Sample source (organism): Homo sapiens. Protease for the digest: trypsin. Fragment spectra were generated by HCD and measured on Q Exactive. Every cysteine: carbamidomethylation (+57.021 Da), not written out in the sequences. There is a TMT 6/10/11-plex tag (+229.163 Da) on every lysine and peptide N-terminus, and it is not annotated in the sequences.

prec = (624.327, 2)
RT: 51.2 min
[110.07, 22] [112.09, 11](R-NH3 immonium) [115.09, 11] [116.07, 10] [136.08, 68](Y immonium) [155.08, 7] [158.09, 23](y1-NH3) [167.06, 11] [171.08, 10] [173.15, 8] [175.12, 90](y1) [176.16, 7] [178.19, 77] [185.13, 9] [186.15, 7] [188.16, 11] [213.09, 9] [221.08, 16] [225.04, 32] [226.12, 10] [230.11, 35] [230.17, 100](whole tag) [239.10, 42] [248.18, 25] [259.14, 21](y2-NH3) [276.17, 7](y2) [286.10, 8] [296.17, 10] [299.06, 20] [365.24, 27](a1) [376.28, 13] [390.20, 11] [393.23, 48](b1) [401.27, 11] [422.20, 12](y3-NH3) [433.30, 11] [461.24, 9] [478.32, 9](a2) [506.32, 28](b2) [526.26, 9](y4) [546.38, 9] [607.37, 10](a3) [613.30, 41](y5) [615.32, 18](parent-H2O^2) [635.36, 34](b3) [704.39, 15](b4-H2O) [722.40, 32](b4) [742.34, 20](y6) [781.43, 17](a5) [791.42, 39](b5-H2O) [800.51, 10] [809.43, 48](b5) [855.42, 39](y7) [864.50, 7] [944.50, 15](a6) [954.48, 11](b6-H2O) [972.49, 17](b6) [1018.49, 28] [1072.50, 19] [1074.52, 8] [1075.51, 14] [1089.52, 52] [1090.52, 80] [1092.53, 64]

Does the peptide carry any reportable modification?
None to report.

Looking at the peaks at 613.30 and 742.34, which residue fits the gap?
With a residue mass of 129.04, glutamate (E) matches the gap of 129.04.

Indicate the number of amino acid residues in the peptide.
Peptide length = 8 residues.

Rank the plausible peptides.
* YIESSYTR [high, 99%]